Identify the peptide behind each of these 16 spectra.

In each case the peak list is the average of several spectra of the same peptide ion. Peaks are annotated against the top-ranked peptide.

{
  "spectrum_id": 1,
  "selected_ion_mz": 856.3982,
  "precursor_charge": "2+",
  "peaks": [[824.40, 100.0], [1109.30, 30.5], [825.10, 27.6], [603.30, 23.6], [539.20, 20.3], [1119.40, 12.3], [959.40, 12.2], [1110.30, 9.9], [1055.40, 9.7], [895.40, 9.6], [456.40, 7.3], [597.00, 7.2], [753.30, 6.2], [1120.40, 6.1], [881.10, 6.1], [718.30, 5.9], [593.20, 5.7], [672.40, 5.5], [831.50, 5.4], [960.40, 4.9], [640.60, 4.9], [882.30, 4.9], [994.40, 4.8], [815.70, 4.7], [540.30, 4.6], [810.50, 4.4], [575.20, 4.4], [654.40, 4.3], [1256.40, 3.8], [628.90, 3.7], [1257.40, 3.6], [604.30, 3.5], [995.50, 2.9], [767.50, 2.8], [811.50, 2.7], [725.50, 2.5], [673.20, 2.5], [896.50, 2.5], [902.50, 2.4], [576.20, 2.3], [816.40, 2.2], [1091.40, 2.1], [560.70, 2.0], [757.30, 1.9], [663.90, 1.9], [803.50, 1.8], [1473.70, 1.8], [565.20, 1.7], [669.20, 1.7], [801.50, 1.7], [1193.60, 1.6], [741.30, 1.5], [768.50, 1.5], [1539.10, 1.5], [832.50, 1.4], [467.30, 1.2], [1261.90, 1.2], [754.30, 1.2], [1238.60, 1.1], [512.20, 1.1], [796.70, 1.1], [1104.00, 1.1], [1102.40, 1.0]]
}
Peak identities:
603.30 → y5
718.30 → y6
831.50 → y7
902.50 → y8
959.40 → y9
1119.40 → y10
672.40 → y12²⁺
593.20 → b6
753.30 → b7
810.50 → b8
994.40 → b10
1109.30 → b11
575.20 → b6-H2O
1091.40 → b11-H2O
604.30 → y5+i
754.30 → b7+i
811.50 → b8+i
832.50 → y7+i
960.40 → y9+i
995.50 → b10+i
1110.30 → b11+i
1120.40 → y10+i
Proposed peptide: Q[-17.0265]SGISHC[+57.0215]GALDM[+15.9949]PALR
Probability: 0.99

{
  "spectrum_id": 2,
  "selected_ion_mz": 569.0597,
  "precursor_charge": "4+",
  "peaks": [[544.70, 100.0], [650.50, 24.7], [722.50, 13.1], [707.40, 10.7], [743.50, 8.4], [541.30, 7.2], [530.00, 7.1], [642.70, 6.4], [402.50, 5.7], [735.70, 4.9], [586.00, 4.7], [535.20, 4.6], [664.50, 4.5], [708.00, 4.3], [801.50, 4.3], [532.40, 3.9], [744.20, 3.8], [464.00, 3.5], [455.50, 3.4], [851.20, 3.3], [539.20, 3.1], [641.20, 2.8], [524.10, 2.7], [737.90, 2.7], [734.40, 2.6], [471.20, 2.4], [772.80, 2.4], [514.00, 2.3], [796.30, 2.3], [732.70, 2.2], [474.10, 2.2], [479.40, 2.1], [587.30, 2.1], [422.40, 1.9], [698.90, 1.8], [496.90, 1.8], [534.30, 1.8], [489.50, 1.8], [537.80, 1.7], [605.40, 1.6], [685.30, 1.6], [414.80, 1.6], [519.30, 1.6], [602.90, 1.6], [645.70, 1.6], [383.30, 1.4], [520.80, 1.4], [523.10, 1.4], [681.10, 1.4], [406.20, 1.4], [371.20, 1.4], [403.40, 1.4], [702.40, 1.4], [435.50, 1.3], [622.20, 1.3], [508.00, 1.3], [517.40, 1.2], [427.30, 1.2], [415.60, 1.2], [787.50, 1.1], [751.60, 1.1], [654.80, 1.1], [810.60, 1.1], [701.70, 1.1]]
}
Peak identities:
530.00 → y12²⁺
650.50 → y15²⁺
707.40 → y16²⁺
544.70 → b9²⁺
Proposed peptide: RLM[+15.9949]EEEGILAGISSGAAVAAALK
Probability: 0.90

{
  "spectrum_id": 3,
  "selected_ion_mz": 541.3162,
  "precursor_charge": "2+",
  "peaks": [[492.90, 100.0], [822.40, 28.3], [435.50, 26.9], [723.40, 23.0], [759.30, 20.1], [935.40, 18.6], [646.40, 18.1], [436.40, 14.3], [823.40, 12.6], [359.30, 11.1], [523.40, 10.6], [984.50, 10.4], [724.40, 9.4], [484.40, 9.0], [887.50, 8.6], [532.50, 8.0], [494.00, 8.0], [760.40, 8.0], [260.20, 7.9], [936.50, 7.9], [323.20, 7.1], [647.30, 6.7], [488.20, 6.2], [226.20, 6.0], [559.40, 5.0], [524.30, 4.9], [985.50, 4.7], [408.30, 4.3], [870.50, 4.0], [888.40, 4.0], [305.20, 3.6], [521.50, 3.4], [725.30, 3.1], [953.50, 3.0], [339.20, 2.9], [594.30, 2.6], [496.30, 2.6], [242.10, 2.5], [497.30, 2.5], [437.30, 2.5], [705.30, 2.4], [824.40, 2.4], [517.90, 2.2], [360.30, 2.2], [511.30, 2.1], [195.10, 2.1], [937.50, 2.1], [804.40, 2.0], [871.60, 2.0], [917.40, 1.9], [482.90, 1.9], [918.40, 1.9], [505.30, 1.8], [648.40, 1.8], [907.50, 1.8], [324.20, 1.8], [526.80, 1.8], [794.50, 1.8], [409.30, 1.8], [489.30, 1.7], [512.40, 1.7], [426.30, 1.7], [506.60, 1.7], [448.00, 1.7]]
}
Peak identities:
260.20 → y2
359.30 → y3
488.20 → y4
559.40 → y5
646.40 → y6
887.50 → y8
984.50 → y9
492.90 → y9²⁺
195.10 → b2
323.20 → b3
523.40 → b5
594.30 → b6
723.40 → b7
822.40 → b8
935.40 → b9
242.10 → y2-H2O
870.50 → y8-NH3
435.50 → y8-H2O²⁺
305.20 → b3-H2O
505.30 → b5-H2O
705.30 → b7-H2O
804.40 → b8-H2O
408.30 → a4
532.50 → precursor-H2O²⁺
360.30 → y3+i
489.30 → y4+i
524.30 → b5+i
647.30 → y6+i
724.40 → b7+i
823.40 → b8+i
871.60 → y8-NH3+i
888.40 → y8+i
936.50 → b9+i
985.50 → y9+i
Proposed peptide: PPQISAEVLK
Probability: 0.99

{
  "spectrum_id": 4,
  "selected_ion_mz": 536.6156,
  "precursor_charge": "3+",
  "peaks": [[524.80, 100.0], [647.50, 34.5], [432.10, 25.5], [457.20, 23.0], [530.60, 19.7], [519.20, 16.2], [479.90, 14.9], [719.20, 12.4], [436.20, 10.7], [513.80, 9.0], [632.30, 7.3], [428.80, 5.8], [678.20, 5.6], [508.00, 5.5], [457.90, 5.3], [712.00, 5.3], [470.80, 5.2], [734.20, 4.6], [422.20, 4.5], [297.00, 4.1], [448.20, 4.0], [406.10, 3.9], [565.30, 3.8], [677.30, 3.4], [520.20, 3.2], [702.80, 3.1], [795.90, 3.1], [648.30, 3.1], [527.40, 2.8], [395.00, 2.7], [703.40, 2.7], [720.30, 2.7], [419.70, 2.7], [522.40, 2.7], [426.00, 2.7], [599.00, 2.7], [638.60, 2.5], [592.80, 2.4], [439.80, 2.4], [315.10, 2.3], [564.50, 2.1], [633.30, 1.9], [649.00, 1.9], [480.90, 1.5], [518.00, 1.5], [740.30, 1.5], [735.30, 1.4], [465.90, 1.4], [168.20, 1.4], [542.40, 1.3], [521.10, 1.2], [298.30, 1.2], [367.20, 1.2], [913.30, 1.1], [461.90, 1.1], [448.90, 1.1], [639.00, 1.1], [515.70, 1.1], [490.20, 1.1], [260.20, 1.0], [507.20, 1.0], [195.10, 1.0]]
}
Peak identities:
406.10 → y3
519.20 → y4
632.30 → y5
719.20 → y6
428.80 → y7²⁺
457.20 → y8²⁺
513.80 → y9²⁺
599.00 → y11²⁺
647.50 → y12²⁺
432.10 → y12³⁺
712.00 → y13²⁺
315.10 → b3
297.00 → b3-H2O
677.30 → b7-H2O
436.20 → b9-H2O²⁺
479.90 → b10-H2O²⁺
592.80 → b12-H2O²⁺
530.60 → precursor-H2O³⁺
520.20 → y4+i
633.30 → y5+i
720.30 → y6+i
Proposed peptide: QGEPLGLGHSILC[+57.0215]AR
Probability: 0.99

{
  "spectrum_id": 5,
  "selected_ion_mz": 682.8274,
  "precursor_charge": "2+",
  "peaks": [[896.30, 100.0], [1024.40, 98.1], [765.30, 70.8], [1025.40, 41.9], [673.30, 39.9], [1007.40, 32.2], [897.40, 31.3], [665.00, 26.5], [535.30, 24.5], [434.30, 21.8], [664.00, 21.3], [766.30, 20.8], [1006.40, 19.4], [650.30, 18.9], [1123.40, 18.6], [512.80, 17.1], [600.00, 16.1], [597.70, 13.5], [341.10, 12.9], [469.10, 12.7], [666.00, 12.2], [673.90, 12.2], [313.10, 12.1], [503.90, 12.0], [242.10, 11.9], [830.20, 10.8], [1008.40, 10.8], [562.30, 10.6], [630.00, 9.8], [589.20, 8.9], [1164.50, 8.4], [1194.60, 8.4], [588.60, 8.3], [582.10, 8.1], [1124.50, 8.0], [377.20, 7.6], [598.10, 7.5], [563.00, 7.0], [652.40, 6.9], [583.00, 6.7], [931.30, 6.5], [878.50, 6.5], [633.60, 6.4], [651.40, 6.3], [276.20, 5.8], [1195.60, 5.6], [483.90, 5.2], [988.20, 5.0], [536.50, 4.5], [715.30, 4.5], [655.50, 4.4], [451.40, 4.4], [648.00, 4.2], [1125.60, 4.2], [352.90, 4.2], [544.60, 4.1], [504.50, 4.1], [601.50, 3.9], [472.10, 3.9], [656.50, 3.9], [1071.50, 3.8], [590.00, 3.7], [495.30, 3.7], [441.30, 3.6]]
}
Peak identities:
276.20 → y2
377.20 → y3
434.30 → y4
535.30 → y5
650.30 → y6
765.30 → y7
896.30 → y8
1024.40 → y9
512.80 → y9²⁺
1123.40 → y10
562.30 → y10²⁺
1194.60 → y11
597.70 → y11²⁺
242.10 → b3
341.10 → b4
469.10 → b5
715.30 → b7
830.20 → b8
931.30 → b9
988.20 → b10
1006.40 → y9-H2O
1007.40 → y9-NH3
503.90 → y9-H2O²⁺
451.40 → b5-H2O
1071.50 → b11-H2O
313.10 → a4
441.30 → a5
673.90 → precursor-H2O²⁺
651.40 → y6+i
766.30 → y7+i
897.40 → y8+i
1008.40 → y9-NH3+i
1025.40 → y9+i
1124.50 → y10+i
1195.60 → y11+i
Proposed peptide: VAAVQMDDTGTTR
Probability: 0.99

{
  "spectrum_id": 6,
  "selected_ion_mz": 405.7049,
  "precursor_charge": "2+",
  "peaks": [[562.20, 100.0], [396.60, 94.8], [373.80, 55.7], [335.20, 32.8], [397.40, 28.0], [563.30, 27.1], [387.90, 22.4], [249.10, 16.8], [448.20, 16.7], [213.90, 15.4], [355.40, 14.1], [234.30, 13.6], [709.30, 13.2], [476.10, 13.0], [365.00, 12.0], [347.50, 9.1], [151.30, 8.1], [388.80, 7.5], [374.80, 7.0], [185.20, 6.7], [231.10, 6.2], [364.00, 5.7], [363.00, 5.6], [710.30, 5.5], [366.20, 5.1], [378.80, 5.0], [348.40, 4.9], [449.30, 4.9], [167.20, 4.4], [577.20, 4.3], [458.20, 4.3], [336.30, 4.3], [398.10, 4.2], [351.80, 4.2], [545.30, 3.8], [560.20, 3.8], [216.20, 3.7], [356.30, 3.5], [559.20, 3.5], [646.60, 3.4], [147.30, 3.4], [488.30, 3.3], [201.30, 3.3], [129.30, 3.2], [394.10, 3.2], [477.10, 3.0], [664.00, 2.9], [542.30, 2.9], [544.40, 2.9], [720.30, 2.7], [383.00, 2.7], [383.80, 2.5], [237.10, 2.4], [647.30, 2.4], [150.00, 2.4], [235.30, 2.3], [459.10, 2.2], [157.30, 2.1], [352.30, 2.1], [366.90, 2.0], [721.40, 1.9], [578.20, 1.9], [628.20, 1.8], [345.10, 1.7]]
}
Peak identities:
234.30 → y2
335.20 → y3
448.20 → y4
562.20 → y5
709.30 → y6
355.40 → y6²⁺
249.10 → b2
363.00 → b3
476.10 → b4
577.20 → b5
545.30 → y5-NH3
231.10 → b2-H2O
345.10 → b3-H2O
458.20 → b4-H2O
559.20 → b5-H2O
560.20 → b5-NH3
647.30 → b6-NH3
396.60 → precursor-H2O²⁺
449.30 → y4+i
477.10 → b4+i
563.30 → y5+i
578.20 → b5+i
710.30 → y6+i
Proposed peptide: TM[+15.9949]NITSK
Probability: 0.99

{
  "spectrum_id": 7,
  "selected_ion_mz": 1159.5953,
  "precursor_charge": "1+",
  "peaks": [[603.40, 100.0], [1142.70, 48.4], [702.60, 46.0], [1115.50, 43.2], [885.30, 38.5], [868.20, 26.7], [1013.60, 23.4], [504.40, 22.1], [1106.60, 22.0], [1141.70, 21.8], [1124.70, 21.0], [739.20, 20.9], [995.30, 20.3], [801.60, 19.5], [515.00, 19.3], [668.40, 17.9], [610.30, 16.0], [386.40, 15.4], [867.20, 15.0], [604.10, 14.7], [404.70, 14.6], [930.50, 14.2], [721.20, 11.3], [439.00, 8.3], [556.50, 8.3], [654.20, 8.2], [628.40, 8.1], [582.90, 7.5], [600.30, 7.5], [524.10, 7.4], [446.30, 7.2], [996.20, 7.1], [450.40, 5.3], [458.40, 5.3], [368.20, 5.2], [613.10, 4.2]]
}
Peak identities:
603.40 → y5
702.60 → y6
801.60 → y7
930.50 → y8
628.40 → b6
885.30 → b8
1013.60 → b9
610.30 → b6-H2O
1141.70 → precursor-H2O
1142.70 → precursor-NH3
Proposed peptide: TQEVVAQEQK
Probability: 0.99

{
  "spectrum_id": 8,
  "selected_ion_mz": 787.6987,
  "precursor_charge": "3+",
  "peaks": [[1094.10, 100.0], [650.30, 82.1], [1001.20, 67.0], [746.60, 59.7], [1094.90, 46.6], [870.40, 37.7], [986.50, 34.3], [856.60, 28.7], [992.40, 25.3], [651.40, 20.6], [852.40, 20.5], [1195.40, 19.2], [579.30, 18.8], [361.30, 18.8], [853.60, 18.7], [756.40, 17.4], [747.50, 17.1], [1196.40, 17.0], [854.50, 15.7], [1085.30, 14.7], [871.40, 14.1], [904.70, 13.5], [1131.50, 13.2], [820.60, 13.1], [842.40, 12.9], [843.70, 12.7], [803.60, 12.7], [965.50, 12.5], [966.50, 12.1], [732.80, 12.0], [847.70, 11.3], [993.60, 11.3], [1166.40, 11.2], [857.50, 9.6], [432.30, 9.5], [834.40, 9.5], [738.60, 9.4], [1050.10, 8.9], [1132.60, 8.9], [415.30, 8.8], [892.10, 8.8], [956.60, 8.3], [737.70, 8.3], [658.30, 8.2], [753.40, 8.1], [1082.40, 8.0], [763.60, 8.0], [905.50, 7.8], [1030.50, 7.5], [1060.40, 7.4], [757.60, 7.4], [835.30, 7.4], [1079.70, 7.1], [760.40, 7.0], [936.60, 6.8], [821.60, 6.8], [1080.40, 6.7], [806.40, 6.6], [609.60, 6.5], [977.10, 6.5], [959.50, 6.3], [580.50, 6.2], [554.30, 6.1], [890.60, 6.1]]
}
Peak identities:
361.30 → y2
432.30 → y3
579.30 → y4
650.30 → y5
763.60 → y6
820.60 → y7
992.40 → y9
1079.70 → y10
1166.40 → y11
746.60 → y14²⁺
803.60 → y15²⁺
904.70 → y17²⁺
1050.10 → y19²⁺
1131.50 → y20²⁺
554.30 → b4
756.40 → b6
870.40 → b7
1082.40 → b9
1195.40 → b10
856.60 → b16²⁺
892.10 → b17²⁺
965.50 → b18²⁺
1001.20 → b19²⁺
1094.10 → b20²⁺
415.30 → y3-NH3
977.10 → y18-H2O²⁺
852.40 → b7-H2O
956.60 → b18-H2O²⁺
842.40 → a7
651.40 → y5+i
757.60 → b6+i
821.60 → y7+i
871.40 → b7+i
993.60 → y9+i
1196.40 → b10+i
Proposed peptide: VYQYTTNPDISSGDGIAM[+15.9949]AWR
Probability: 0.99

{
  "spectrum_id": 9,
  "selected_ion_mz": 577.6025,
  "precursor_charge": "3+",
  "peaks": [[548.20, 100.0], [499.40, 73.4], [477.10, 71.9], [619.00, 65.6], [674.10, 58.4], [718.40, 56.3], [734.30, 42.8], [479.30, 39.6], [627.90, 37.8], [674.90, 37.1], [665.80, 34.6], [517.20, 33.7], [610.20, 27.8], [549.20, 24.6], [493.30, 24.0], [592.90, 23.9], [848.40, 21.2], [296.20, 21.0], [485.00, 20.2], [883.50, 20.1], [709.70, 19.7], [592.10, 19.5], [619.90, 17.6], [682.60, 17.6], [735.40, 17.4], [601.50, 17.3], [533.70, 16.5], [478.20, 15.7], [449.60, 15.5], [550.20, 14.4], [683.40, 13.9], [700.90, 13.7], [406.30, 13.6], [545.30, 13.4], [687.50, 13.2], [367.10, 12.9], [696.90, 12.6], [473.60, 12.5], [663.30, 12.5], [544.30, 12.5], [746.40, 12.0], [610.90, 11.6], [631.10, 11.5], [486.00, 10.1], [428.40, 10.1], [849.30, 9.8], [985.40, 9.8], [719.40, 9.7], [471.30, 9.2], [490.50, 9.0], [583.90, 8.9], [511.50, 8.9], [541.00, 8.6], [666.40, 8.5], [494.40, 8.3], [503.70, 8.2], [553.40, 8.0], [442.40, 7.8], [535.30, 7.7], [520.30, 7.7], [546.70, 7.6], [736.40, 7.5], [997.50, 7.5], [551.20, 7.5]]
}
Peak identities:
406.30 → y3
477.10 → y4
548.20 → y5
734.30 → y6
848.40 → y7
985.40 → y8
493.30 → y8²⁺
619.00 → y10²⁺
718.40 → y12²⁺
479.30 → y12³⁺
517.20 → y13³⁺
296.20 → b3
367.10 → b4
746.40 → b7
883.50 → b8
442.40 → b8²⁺
997.50 → b9
499.40 → b9²⁺
627.90 → b11²⁺
663.30 → b12²⁺
478.20 → y4+i
549.20 → y5+i
735.40 → y6+i
849.30 → y7+i
Proposed peptide: Q[-17.0265]ALAQNHHNWAAC[+57.0215]AR
Probability: 0.99

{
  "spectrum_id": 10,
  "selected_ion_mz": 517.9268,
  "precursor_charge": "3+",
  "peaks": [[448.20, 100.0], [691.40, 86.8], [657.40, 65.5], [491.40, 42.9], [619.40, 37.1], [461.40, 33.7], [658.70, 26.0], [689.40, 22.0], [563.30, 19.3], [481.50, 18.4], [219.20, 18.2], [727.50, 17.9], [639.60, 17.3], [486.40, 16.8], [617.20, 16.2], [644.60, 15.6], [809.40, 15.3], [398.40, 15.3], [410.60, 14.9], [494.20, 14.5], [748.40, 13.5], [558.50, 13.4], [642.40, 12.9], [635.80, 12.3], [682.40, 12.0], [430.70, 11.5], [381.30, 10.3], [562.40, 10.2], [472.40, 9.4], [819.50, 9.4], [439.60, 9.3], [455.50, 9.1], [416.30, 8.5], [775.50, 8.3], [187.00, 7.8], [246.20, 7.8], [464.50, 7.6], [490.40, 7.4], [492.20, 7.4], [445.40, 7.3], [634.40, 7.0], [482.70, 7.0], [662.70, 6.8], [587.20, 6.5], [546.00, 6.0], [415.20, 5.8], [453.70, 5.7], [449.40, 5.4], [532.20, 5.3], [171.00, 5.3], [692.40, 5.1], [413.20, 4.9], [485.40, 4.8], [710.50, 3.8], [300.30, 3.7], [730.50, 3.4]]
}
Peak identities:
491.40 → y4
246.20 → y4²⁺
562.40 → y5
619.40 → y6
748.40 → y7
448.20 → y8²⁺
691.40 → y12²⁺
171.00 → b2
381.30 → b4
494.20 → b5
657.40 → b6
689.40 → b13²⁺
492.20 → y4+i
Proposed peptide: VAPILYM[+15.9949]EGAC[+57.0215]GVR
Probability: 0.99

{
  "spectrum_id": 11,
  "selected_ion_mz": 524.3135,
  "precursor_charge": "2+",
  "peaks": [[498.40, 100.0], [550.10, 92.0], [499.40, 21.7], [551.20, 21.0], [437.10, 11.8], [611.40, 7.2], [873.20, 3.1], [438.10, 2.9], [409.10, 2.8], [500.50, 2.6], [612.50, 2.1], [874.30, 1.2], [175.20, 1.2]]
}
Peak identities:
175.20 → y1
498.40 → y4
611.40 → y5
437.10 → b4
550.10 → b5
409.10 → a4
438.10 → b4+i
499.40 → y4+i
551.20 → b5+i
612.50 → y5+i
Proposed peptide: Q[-17.0265]PDLIPLLR
Probability: 0.90

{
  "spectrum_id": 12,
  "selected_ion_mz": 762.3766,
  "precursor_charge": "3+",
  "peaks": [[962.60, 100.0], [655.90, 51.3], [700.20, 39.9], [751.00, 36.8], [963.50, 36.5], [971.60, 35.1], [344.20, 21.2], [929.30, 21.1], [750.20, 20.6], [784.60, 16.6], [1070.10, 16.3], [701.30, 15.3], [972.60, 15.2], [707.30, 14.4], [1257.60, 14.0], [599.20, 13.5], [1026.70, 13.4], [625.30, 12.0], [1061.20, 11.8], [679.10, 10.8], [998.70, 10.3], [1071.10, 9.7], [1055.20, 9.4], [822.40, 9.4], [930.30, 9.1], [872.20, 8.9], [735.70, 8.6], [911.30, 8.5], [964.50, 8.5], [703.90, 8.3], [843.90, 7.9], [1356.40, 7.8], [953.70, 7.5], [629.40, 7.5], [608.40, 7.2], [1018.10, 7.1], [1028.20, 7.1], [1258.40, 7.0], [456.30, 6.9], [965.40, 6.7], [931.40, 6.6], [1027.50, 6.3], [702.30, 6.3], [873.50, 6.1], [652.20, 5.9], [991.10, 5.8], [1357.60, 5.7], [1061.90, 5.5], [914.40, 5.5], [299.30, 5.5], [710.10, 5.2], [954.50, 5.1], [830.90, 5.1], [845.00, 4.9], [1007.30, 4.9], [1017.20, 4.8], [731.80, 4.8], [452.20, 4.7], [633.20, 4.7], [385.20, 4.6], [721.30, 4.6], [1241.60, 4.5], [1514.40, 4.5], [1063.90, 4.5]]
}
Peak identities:
452.20 → y4
599.20 → y5
700.20 → y6
872.20 → y8
929.30 → y9
830.90 → y15²⁺
971.60 → y18²⁺
1063.90 → y20²⁺
344.20 → b4
625.30 → b7
1257.60 → b12
629.40 → b12²⁺
679.10 → b13²⁺
707.30 → b14²⁺
843.90 → b17²⁺
991.10 → b19²⁺
1026.70 → b20²⁺
1070.10 → b21²⁺
911.30 → y9-H2O
962.60 → y18-H2O²⁺
1055.20 → y20-H2O²⁺
721.30 → b8-NH3
784.60 → b16-H2O²⁺
1061.20 → b21-H2O²⁺
701.30 → y6+i
930.30 → y9+i
1258.40 → b12+i
Proposed peptide: TGNAPAILQVYEVGTATM[+15.9949]M[+15.9949]ASK
Probability: 0.99

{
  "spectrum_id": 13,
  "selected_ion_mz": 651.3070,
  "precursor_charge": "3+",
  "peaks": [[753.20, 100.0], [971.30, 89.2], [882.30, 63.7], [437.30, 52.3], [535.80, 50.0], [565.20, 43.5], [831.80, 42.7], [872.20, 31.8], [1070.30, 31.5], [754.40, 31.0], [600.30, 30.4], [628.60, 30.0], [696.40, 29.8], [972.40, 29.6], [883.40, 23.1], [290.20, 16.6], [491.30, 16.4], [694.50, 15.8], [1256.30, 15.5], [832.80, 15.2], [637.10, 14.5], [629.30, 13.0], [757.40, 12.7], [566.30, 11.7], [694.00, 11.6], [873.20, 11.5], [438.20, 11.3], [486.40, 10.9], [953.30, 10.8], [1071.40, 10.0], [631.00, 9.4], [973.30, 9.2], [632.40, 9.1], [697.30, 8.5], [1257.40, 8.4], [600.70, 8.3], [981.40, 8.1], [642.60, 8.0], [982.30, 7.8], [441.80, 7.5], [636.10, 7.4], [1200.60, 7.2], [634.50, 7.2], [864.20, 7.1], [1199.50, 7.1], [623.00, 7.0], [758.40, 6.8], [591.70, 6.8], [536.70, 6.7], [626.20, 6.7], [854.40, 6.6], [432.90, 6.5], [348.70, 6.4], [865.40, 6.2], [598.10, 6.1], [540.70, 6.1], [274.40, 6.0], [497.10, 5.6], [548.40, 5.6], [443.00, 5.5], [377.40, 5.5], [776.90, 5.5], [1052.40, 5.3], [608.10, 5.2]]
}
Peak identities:
290.20 → y2
437.30 → y3
565.20 → y4
696.40 → y5
348.70 → y5²⁺
753.20 → y6
377.40 → y6²⁺
882.30 → y7
441.80 → y7²⁺
981.40 → y8
491.30 → y8²⁺
540.70 → y9²⁺
598.10 → y10²⁺
776.90 → y13²⁺
757.40 → b7
872.20 → b8
971.30 → b9
486.40 → b9²⁺
1070.30 → b10
535.80 → b10²⁺
1199.50 → b11
600.30 → b11²⁺
1256.30 → b12
628.60 → b12²⁺
694.50 → b13²⁺
831.80 → b15²⁺
864.20 → y7-H2O
497.10 → b5-H2O
626.20 → b6-H2O
854.40 → b8-H2O
953.30 → b9-H2O
1052.40 → b10-H2O
438.20 → y3+i
566.30 → y4+i
697.30 → y5+i
873.20 → b8+i
883.40 → y7+i
972.40 → b9+i
1071.40 → b10+i
1257.40 → b12+i
Proposed peptide: TGLQDELDVVEGMQFDR
Probability: 0.99

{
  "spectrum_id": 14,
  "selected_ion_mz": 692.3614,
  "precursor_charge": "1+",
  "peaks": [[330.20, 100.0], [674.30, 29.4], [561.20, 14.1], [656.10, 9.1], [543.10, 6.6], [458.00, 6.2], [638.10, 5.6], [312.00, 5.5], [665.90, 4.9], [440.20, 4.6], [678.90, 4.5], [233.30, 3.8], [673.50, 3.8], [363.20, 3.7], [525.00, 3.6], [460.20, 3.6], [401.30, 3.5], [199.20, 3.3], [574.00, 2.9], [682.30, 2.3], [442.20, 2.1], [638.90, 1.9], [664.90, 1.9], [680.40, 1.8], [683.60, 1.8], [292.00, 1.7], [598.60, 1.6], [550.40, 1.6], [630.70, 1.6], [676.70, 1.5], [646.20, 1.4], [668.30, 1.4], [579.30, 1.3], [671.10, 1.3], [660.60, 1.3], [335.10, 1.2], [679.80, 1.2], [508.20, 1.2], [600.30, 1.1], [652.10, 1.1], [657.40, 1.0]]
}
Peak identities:
330.20 → y3
561.20 → b6
442.20 → b5-H2O
674.30 → precursor-H2O
Proposed peptide: SFGAPTI
Probability: 0.99

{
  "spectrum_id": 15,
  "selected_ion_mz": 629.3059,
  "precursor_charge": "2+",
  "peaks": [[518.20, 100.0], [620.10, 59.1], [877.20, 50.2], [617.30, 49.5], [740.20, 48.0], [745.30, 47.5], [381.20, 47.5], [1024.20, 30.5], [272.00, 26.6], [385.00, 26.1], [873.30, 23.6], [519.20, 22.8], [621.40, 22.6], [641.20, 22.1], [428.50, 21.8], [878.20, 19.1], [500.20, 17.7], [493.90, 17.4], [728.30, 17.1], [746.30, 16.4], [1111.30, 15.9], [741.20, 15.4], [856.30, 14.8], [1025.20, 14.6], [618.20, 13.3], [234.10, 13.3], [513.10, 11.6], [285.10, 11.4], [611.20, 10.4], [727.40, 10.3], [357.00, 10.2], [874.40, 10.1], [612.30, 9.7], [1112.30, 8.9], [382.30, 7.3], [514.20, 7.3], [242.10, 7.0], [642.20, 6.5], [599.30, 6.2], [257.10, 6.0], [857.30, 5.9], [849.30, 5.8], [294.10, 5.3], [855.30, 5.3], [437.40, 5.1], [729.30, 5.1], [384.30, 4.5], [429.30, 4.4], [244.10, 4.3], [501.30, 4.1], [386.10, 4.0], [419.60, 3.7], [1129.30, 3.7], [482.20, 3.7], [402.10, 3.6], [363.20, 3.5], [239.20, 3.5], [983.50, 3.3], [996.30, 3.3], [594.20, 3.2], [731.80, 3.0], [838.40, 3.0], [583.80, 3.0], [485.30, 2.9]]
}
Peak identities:
234.10 → y2
381.20 → y3
518.20 → y4
617.30 → y5
745.30 → y6
873.30 → y7
493.90 → y8²⁺
272.00 → b2
385.00 → b3
513.10 → b4
641.20 → b5
740.20 → b6
877.20 → b7
1111.30 → b9
500.20 → y4-H2O
599.30 → y5-H2O
728.30 → y6-NH3
855.30 → y7-H2O
856.30 → y7-NH3
244.10 → a2
357.00 → a3
849.30 → a7
620.10 → precursor-H2O²⁺
382.30 → y3+i
386.10 → b3+i
501.30 → y4-H2O+i
519.20 → y4+i
618.20 → y5+i
642.20 → b5+i
729.30 → y6-NH3+i
741.20 → b6+i
746.30 → y6+i
857.30 → y7-NH3+i
874.40 → y7+i
878.20 → b7+i
1112.30 → b9+i
Proposed peptide: Q[-17.0265]C[+57.0215]IQQVHFSK
Probability: 0.99

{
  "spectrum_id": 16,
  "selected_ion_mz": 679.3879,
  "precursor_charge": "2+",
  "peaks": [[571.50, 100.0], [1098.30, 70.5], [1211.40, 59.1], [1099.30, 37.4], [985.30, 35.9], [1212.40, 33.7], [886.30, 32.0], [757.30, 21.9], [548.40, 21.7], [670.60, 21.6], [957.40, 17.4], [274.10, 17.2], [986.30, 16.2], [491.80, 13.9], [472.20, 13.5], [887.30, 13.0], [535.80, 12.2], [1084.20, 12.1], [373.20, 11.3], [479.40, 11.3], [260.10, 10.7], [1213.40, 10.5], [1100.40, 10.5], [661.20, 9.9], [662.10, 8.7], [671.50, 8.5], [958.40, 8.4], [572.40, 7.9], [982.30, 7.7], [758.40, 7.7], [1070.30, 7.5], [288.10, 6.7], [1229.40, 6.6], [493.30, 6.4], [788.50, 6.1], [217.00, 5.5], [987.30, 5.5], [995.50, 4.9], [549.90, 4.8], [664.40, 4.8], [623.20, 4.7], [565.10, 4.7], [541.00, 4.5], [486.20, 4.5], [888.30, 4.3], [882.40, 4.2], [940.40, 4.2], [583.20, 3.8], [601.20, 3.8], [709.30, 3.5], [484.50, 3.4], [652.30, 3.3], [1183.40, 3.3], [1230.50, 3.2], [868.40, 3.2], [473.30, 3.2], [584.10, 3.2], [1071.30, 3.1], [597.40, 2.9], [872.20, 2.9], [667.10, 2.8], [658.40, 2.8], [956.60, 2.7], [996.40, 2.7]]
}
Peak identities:
260.10 → y2
373.20 → y3
957.40 → y8
479.40 → y8²⁺
535.80 → y9²⁺
571.50 → y10²⁺
217.00 → b2
288.10 → b3
985.30 → b9
1098.30 → b10
1211.40 → b11
940.40 → y8-NH3
472.20 → y4 or b5
757.30 → y6 or b7
886.30 → y7 or b8
958.40 → y8+i
986.30 → b9+i
1099.30 → b10+i
1212.40 → b11+i
Proposed peptide: SEALAEREVLLK
Probability: 0.99

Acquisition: The biological source of the sample is Escherichia coli. Which fragmentation method? CID. Low-resolution MS/MS; allow 0.5 m/z on fragment masses.